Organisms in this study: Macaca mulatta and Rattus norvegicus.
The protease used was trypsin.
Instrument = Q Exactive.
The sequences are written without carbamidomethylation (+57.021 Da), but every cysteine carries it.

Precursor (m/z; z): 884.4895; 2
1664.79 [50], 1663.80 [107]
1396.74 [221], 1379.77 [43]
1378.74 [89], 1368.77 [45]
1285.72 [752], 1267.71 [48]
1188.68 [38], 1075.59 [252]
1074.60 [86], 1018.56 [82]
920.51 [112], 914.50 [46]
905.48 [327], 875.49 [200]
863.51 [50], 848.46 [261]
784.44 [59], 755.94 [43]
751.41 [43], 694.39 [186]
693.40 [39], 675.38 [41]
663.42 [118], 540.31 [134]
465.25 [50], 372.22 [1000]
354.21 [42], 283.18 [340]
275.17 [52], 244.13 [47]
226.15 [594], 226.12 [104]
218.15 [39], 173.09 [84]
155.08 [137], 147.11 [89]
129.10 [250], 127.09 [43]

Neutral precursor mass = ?
Result 1766.964 Da; calc: (m/z − 1.00728) × 2.

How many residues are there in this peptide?
A total of 20 residues.

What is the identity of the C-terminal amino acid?
Lysine, K.

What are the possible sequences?
EAGPKPLGLGPGPGPAPGAK
Probability correct: 0.99

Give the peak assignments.
127.09: int(GP-CO)
129.10: y1-H2O
147.11: y1
155.08: int(GP)
173.09: a2
218.15: y2
226.12: int(AGP)
226.15: int(PK)
275.17: y3
283.18: int(GPK)
354.21: y4-H2O
372.22: y4
465.25: b5-H2O
540.31: y6
675.38: b7-H2O
693.40: b7
694.39: y8
751.41: y9
755.94: y17++
784.44: y18++
848.46: y10
863.51: b9
875.49: parent-H2O++
905.48: y11
920.51: b10
1018.56: y12
1074.60: b12
1075.59: y13
1188.68: y14
1285.72: y15
1368.77: a16
1378.74: b16-H2O
1396.74: b16